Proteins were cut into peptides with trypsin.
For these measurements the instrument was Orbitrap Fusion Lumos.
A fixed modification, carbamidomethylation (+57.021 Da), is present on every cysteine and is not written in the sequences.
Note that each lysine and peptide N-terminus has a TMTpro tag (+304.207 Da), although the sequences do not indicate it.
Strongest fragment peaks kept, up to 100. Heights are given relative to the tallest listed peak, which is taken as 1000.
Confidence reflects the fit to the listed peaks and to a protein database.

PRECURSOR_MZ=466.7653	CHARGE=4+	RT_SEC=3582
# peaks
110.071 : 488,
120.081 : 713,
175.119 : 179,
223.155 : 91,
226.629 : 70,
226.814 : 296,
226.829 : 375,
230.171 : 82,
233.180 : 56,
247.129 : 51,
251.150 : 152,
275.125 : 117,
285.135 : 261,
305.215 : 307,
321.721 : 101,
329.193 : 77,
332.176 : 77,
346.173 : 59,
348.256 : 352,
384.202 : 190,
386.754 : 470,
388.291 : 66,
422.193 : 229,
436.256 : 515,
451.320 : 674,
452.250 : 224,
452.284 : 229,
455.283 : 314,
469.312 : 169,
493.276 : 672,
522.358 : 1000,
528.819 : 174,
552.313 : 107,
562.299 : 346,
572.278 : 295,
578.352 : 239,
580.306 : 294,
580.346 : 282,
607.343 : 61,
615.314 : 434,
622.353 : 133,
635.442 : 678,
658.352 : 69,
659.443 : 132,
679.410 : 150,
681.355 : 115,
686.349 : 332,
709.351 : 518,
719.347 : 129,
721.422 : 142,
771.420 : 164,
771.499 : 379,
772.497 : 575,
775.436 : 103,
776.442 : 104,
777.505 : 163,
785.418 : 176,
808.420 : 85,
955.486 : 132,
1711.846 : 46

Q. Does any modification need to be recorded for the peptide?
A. None.

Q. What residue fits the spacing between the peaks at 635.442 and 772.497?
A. Measured gap 137.055 versus residue mass 137.059: a match to histidine (H).

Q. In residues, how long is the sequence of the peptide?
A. The peptide has 11 residues.

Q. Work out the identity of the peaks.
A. y1 +K at 451.320 | y2 +A at 522.358 | y3 +L at 635.442 | y4 +H at 772.497 | y4++ at 386.754 | y5++ +H at 455.283 | y6++ +F at 528.819 | y7++ +V at 578.352 | b1 +M at 436.256 | b2 +G at 493.276 | b3 +S at 580.306 | b4 +E at 709.351 | b5 +V at 808.420 | b6 +F at 955.486 | b3-H2O at 562.299 | a3 at 552.313 | a4 at 681.355 | int(HL-CO) at 223.155 | int(HH-CO) at 247.129 | int(HL) at 251.150 | int(HH) at 275.125 | int(FH) at 285.135 | int(VFH) at 384.202 | int(FHH) at 422.193 | immonium H at 110.071 | immonium F at 120.081 | whole tag at 305.215

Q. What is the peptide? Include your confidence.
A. MGSEVFHHLAK
Certainty: confident

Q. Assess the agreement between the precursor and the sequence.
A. The expected m/z is 466.7653, making the error -0.1 ppm.

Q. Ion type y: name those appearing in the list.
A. y1, y2, y3, y4, y5, y6 and y7.

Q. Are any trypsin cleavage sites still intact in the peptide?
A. There are none.